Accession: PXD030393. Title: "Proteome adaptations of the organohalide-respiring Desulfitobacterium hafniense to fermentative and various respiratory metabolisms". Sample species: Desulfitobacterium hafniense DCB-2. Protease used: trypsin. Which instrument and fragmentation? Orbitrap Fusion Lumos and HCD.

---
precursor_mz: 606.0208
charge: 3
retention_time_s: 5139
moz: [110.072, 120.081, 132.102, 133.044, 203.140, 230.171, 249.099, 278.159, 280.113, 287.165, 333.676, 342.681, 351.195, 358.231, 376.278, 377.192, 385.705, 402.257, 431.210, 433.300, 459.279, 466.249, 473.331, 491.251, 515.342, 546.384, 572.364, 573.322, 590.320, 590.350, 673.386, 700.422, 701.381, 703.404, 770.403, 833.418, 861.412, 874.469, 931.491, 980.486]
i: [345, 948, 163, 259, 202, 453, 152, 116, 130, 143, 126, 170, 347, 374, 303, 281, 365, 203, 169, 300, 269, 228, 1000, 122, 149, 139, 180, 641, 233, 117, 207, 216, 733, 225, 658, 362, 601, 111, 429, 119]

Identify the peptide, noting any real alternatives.
[TMT6plex]-TC[Carbamidomethyl]VIGNGVVVDPK[TMT6plex]
Probability correct: 99%

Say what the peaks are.
376.278,y1
473.331,y2
491.251,b2
590.320,b3
703.404,b4
874.469,b6
931.491,b7
133.044,Imm-C(cam)
230.171,intact tag